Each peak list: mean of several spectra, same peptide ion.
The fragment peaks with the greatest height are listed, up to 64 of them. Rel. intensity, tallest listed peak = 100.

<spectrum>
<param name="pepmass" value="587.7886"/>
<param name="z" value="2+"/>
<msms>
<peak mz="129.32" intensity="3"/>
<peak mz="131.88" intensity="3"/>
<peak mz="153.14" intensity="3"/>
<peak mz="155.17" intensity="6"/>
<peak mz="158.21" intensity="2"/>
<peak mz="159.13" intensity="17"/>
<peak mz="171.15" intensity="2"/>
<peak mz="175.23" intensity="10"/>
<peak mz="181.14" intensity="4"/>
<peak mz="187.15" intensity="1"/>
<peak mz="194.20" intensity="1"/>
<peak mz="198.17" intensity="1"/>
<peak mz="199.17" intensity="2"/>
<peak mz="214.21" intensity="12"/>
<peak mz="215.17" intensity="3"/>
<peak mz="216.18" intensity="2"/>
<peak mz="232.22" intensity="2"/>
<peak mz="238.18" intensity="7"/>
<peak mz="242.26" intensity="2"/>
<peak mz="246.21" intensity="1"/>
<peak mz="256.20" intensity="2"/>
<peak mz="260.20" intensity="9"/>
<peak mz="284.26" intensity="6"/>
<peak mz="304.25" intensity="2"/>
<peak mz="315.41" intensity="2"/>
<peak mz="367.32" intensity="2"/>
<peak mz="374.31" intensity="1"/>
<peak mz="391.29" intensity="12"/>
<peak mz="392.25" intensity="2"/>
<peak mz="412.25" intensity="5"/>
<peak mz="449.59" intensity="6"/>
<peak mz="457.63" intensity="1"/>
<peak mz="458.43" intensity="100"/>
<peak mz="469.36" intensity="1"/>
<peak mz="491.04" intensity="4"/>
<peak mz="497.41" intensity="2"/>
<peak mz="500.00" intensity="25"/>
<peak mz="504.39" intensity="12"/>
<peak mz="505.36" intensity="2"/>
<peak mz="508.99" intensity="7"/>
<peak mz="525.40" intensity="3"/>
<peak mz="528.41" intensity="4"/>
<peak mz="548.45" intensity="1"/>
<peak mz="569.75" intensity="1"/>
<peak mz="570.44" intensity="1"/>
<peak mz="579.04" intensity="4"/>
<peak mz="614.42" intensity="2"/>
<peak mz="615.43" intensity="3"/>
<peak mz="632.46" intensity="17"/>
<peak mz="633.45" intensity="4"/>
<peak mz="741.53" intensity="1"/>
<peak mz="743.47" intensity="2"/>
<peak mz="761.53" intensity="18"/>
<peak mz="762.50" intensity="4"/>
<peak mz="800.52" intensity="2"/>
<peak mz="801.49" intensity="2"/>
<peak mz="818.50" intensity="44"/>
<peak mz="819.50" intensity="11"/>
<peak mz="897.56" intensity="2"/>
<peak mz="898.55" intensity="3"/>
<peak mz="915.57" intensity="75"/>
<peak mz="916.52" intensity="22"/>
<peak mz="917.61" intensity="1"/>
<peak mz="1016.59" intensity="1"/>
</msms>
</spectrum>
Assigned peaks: b2 159.13, y1 175.23, a3 232.22, b3-H2O 242.26, b3 260.20, y2 304.25, y3 391.29, y3 iso1 392.25, y8++ 458.43, y9-H2O++ 500.00, y4 504.39, y4 iso1 505.36, y9++ 508.99, b6-H2O 525.40, prec-H2O++ 579.04, y5-NH3 615.43, y5 632.46, y5 iso1 633.45, y6 761.53, y6 iso1 762.50, y7-NH3 801.49, y7 818.50, y7 iso1 819.50, y8-NH3 898.55, y8 915.57, y8 iso1 916.52
Plausible peptides:
  TGTPGEQLSER (99%)
Chemical formula: C47H79N15O20

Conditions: The biological material was derived from Zea mays. The fragments were produced by HCD. Low-resolution MS/MS; allow 0.5 m/z on fragment masses.